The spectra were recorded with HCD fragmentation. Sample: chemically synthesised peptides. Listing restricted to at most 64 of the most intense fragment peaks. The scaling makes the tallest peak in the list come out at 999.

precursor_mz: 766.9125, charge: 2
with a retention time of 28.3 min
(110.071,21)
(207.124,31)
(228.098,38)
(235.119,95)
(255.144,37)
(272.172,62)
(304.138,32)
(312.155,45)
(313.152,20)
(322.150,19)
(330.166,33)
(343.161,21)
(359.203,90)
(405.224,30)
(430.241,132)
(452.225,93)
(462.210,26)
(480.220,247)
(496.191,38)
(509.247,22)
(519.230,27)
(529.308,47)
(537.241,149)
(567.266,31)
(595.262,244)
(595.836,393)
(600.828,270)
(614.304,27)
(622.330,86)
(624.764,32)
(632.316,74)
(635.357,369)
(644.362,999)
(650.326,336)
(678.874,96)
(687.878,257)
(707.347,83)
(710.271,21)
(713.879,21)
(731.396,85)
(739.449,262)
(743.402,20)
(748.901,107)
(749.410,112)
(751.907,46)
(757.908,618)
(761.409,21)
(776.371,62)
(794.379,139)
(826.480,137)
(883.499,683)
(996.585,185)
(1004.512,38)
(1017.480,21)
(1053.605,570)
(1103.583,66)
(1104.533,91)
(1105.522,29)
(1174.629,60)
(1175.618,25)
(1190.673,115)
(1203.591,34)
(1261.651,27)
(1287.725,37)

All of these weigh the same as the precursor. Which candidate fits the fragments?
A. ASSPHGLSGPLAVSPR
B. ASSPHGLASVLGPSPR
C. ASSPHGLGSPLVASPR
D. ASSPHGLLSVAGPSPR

The peptide is ASSPHGLGSPLVASPR (C).

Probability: 99%
Peak assignments: imm(H) 110.071 | int(PH-CO) 207.124 | b(3)-H2O 228.098 | int(PH) 235.119 | y(2)-NH3 255.144 | y(2) 272.172 | int(SPH-H2O) 304.138 | int(SPH) 322.150 | b(4) 343.161 | y(3) 359.203 | int(PHGL) 405.224 | y(4) 430.241 | a(5) 452.225 | b(5)-H2O 462.210 | b(5) 480.220 | a(6) 509.247 | b(6)-H2O 519.230 | y(5) 529.308 | b(6) 537.241 | y(12)++ 595.836 | b(14)-H2O++ 622.330 | b(7)-H2O 632.316 | y(13)-H2O++ 635.357 | y(13)++ 644.362 | b(7) 650.326 | y(14)-H2O++ 678.874 | y(14)++ 687.878 | b(8) 707.347 | y(15)++ 731.396 | y(7) 739.449 | precursor-H2O++ 757.908 | b(9)-H2O 776.371 | b(9) 794.379 | y(8) 826.480 | y(9) 883.499 | y(10) 996.585 | b(11) 1004.512 | y(11) 1053.605 | b(12) 1103.583 | b(13) 1174.629 | y(12) 1190.673 | b(14) 1261.651 | y(13) 1287.725